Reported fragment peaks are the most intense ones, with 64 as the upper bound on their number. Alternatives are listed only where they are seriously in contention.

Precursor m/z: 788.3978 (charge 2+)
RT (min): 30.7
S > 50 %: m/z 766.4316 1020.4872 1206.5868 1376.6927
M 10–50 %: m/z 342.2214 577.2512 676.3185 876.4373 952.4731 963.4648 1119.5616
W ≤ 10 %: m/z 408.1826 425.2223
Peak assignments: 577.2512 is y4; 676.3185 is y5 +V; 876.4373 is y7 +SL; 963.4648 is y8 +S; 1020.4872 is y9 +G; 1119.5616 is y10 +V; 1206.5868 is y11 +S; 1376.6927 is y13 +GL
Putative peptide: AQGLSVGSSLVE[Carbamidomethyl]EDK [20%]; alternatively AQGLSVGSSLVEE[Carbamidomethyl]DK [20%]; alternatively AQGLSVGSSLVEED[Carbamidomethyl]K [20%]; alternatively AQGLSVGSSLVEEDK[Carbamidomethyl] [15%]; alternatively other [25%]
The fragments leave the site open.
Observed mass: 1574.781 Da

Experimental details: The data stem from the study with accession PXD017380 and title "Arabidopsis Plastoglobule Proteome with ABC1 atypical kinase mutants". The sample was prepared from Arabidopsis thaliana. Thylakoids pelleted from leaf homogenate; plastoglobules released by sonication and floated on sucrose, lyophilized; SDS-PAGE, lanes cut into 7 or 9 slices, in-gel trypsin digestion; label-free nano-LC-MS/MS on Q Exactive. Recorded for this sample: strain: Col-0; time: 2.5 weeks growth; medium: soil, 16 hour photoperiod. The protease used was trypsin. Spectrometer: Q Exactive.